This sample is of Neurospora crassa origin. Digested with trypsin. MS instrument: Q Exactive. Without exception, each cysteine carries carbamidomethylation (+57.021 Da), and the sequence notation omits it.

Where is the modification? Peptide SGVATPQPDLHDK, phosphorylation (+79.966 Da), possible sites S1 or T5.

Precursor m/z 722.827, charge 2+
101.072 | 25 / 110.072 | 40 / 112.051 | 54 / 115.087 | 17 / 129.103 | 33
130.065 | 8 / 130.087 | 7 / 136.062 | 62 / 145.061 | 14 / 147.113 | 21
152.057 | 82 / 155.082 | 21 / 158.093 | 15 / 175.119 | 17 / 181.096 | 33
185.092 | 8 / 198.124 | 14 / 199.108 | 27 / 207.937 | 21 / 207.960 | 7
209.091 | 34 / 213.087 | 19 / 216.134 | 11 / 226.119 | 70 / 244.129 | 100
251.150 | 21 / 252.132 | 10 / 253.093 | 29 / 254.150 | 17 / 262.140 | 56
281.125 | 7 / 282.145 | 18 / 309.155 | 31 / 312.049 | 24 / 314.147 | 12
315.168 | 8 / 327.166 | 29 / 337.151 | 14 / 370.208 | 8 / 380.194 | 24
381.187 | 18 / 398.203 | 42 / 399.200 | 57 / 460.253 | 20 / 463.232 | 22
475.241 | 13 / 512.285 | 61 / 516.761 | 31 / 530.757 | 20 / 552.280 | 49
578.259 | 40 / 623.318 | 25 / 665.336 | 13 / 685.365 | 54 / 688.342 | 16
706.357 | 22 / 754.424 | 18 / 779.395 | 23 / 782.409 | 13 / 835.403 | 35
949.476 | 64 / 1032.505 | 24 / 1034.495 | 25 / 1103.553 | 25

It is T5, and not S1, that fits b_2 at 145.061 and b_4 at 315.168. Modified at T5: SGVAT(ph)PQPDLHDK.

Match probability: 0.99
Ions assigned: Imm-Q (101.072), Imm-H (110.072), y_1-H2O (129.103), y_1-NH3 (130.087), b_2 (145.061), y_1 (147.113), internal PD-CO (185.092), internal PD (213.087), a_3 (216.134), b_3-H2O (226.119), b_3 (244.129), internal LH (251.150), internal HD (253.093), y_2 (262.140), b_4 (315.168), y_3-H2O (381.187), b_5-H3PO4 (398.203), y_3 (399.200), internal PDLH (463.232), y_8^2 (475.241), y_4 (512.285), y_9-H3PO4^2 (516.761), y_10-H3PO4^2 (552.280), internal PDLHD (578.259), b_7-H3PO4 (623.318), internal PQPDLH (688.342), y_6-H2O (706.357), b_9-H3PO4 (835.403), y_8 (949.476), y_9-H3PO4 (1032.505), y_10-H3PO4 (1103.553)